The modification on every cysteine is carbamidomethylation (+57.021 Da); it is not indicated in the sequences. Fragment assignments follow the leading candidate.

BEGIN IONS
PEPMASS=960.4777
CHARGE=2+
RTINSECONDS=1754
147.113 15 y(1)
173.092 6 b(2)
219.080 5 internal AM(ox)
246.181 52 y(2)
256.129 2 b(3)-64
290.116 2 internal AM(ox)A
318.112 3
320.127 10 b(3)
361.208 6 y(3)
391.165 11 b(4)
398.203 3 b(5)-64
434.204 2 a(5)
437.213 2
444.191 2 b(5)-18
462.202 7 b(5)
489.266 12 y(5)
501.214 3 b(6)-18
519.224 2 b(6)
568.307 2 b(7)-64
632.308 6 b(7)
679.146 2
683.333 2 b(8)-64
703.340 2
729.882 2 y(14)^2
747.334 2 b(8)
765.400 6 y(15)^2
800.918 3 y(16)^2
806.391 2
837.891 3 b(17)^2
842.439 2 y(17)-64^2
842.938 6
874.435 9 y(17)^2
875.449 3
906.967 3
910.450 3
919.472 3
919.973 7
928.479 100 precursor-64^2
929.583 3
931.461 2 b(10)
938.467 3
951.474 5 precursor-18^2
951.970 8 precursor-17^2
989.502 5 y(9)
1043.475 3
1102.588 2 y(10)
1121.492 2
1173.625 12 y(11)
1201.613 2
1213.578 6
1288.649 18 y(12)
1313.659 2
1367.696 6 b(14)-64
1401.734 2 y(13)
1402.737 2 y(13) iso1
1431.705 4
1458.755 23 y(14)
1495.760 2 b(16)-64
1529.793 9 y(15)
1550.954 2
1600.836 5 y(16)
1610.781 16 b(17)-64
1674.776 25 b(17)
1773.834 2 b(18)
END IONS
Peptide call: TAM(ox)AAGIDAINRTEGADVK - confident, 99%
Formula: C78H134N24O30S
Error: -0.5 ppm
Matched intensity: 87%
Bond coverage: 13 of 18
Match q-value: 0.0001
Species: Synechocystis sp.
Measured neutral mass: 1918.941 Da
Residues the ladder does not order: T1-A2, N11-E14, G15-A16

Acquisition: The sample derives from Synechocystis sp. PCC 6803 substr. GT-I. Sample details: strain: PCC 6803 substrain GT-I; material: cells; medium: BG-11; setting: turbidostat photobioreactor, artificial day-night light regime, 7% CO2. Digestion of the proteins employed trypsin. Tandem mass spectra were obtained on Q Exactive HF by means of HCD fragmentation.